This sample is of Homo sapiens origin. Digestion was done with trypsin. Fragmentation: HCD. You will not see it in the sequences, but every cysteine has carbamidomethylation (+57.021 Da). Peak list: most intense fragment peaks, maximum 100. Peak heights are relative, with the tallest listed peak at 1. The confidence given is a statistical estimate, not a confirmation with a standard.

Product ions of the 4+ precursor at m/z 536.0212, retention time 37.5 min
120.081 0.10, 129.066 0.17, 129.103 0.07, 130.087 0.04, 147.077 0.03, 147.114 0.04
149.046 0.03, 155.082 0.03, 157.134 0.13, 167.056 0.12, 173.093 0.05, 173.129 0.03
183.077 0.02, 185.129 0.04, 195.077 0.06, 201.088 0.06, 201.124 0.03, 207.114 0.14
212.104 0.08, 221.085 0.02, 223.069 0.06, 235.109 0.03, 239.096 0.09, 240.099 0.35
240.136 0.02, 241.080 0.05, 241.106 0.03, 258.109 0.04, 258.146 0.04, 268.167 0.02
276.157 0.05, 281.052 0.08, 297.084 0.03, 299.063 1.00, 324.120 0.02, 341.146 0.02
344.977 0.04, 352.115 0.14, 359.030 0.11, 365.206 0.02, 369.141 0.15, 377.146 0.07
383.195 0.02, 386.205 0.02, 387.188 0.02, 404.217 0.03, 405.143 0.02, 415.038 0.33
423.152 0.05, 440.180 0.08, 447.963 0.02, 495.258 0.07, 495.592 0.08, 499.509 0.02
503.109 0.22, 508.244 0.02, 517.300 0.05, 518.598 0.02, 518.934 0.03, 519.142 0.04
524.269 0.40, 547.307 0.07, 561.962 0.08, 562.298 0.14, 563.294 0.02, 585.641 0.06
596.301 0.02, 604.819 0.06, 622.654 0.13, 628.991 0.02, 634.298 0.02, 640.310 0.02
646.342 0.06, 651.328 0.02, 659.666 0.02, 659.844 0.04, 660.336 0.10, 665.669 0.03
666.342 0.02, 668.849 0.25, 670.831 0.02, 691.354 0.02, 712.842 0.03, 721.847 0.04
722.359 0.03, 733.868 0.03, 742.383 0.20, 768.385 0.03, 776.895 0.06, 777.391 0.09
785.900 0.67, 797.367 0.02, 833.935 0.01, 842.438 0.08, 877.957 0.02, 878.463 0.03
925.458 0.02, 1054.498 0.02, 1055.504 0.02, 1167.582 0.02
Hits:
1. EQEAISFQDRYKELQEK | 0.99
Modifications: none
Elemental formula: C93H145N25O33
Error: +5.6 ppm
Share of listed intensity explained: 55%
Backbone bonds with an ion: 13 of 16
Organism: Homo sapiens
Measured neutral mass: 2140.056 Da
Order taken from the database: E1-Q2, R10-K12
Interpreted peaks: 120.081 = F immonium, 129.103 = y1-18, 130.087 = y1-17, 147.114 = y1, 157.134 = int AI-28, 173.093 = int EA-28, 173.129 = int IS-28, 183.077 = int EA-18, 185.129 = int AI, 201.088 = int EA, 201.124 = int IS, 207.114 = int SF-28, 235.109 = int SF, 240.099 = b2-18, 241.080 = b2-17, 258.109 = b2, 258.146 = y2-18, 276.157 = y2, 365.206 = y8(3+), 369.141 = b3-18, 386.205 = y3-18, 387.188 = y3-17, 404.217 = y3, 440.180 = b4-18, 495.258 = y11(3+), 495.592 = y11(3+) iso1, 517.300 = y4, 524.269 = y12(3+), 547.307 = y8(2+), 561.962 = y13(3+), 562.298 = y13(3+) iso1, 563.294 = int DRYK, 585.641 = y14(3+), 596.301 = y9-17(2+), 604.819 = y9(2+), 646.342 = y5, 659.844 = y10-18(2+), 660.336 = y10-17(2+), 668.849 = y10(2+), 733.868 = y11-17(2+), 742.383 = y11(2+), 776.895 = y12-18(2+), 777.391 = y12-17(2+), 785.900 = y12(2+), 833.935 = y13-17(2+), 842.438 = y13(2+), 877.957 = y14(2+), 878.463 = y14(2+) iso1